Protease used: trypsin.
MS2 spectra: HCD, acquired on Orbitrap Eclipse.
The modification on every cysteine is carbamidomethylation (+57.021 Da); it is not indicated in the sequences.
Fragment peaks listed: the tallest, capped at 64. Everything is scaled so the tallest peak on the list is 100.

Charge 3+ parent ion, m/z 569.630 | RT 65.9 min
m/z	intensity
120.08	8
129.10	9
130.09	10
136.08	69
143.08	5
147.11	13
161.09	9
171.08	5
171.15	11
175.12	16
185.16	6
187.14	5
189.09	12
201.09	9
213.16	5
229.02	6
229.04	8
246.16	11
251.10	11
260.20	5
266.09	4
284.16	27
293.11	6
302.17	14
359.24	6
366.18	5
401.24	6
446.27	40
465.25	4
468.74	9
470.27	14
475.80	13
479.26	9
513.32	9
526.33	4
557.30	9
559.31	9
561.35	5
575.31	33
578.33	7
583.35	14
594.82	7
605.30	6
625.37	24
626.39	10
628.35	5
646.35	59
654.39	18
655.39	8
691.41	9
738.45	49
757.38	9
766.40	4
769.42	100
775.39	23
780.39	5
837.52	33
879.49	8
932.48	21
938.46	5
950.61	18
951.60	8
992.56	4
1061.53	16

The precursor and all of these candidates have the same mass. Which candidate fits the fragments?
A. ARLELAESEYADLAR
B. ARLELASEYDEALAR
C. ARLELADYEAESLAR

Candidate C. How many b and y ions does each candidate match? 6 for A, 6 for B and 14 for C.

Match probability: 99%
Interpreted peaks: y1 = 175.12 | y2 = 246.16 | y3 = 359.24 | y4 = 446.27 | y5 = 575.31 | y6 = 646.35 | y7 = 775.39 | y8 = 938.46 | b4 = 470.27 | b5 = 583.35 | b6 = 654.39 | b7 = 769.42 | b8 = 932.48 | b9 = 1061.53 | y5-H2O = 557.30 | y6-H2O = 628.35 | y7-H2O = 757.38 | int(EA) = 201.09 | int(YE) = 293.11 | Y immonium = 136.08
Likely also present: STLVLHDLLK (2+), giving y1 = 147.11 | b2 = 189.09 | y2 = 260.20 | b3 = 302.17 | b4 = 401.24 | y5 = 625.37 | y6 = 738.45 | y7 = 837.52 | b8 = 879.49